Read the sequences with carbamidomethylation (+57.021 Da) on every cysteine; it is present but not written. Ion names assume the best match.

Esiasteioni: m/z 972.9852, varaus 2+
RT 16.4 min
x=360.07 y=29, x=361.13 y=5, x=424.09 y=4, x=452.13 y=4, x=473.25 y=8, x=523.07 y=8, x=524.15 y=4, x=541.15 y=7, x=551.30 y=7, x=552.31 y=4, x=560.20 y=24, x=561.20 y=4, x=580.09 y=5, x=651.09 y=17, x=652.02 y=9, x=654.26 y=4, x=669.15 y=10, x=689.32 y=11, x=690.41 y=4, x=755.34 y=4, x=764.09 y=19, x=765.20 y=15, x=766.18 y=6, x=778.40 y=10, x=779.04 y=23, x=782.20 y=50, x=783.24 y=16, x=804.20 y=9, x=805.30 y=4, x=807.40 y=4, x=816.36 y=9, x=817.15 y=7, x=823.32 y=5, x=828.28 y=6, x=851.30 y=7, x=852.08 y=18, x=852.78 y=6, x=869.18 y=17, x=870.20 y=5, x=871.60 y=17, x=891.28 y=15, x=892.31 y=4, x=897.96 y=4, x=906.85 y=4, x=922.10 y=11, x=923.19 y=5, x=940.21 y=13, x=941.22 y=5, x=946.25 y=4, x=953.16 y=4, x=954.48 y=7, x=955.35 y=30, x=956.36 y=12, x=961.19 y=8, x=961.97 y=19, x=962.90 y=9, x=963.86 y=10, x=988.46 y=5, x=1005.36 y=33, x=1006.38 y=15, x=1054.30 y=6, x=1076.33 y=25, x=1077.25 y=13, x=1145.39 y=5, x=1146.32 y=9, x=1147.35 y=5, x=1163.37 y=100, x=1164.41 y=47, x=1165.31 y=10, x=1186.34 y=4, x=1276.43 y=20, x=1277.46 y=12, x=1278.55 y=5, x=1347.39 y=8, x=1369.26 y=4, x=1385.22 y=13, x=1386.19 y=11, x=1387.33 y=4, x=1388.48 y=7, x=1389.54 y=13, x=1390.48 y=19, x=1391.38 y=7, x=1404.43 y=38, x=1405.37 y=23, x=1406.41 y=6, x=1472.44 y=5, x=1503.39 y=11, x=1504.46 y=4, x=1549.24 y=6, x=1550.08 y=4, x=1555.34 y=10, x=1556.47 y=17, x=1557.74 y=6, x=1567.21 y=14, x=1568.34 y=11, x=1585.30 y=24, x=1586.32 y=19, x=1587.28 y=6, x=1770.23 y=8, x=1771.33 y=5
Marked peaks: y_3 +GQR at 360.07 | y_4 +I at 473.25 | y_5 +S at 560.20 | y_6 +E at 689.32 | y_7 +D at 804.20 | y_8 +S at 891.28 | y_9 +N at 1005.36 | y_10 +A at 1076.33 | y_11 +S at 1163.37 | y_12 +I at 1276.43 | y_13 +A at 1347.39 | y_14 +G at 1404.43 | y_16(2+) +QV at 816.36 | b_5 at 541.15 | b_7 +GA at 669.15 | b_8 +I at 782.20 | b_9 +S at 869.18 | b_10 +A at 940.21 | b_11 +N at 1054.30 | b_15 at 1472.44 | y_11-H2O at 1145.39 | y_11-NH3 at 1146.32 | b_4-H2O at 424.09 | b_5-H2O at 523.07 | b_6-H2O at 580.09 | b_9-H2O at 851.30 | p-H2O(2+) at 963.86 | y_3+i at 361.13 | y_5+i at 561.20 | y_6+i at 690.41 | b_8+i at 783.24 | y_7+i at 805.30 | b_9+i at 870.20 | y_8+i at 892.31 | b_10+i at 941.22 | y_9+i at 1006.38 | y_10+i at 1077.25 | y_11-NH3+i at 1147.35 | y_11+i at 1164.41 | y_12+i at 1277.46 | y_14+i at 1405.37
Proposed sequence: EIAQVGAISANSDESIGQR
Confidence: confident
Chemical formula: C79H133N25O32; Calculated mass: 1943.9548 Da; Bonds covered: 13 of 18; Observed mass: 1943.956 Da

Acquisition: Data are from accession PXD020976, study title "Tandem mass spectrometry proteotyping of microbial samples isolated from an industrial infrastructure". Digested with trypsin. Instrument | LTQ Orbitrap. Low-resolution MS/MS; allow 0.5 m/z on fragment masses.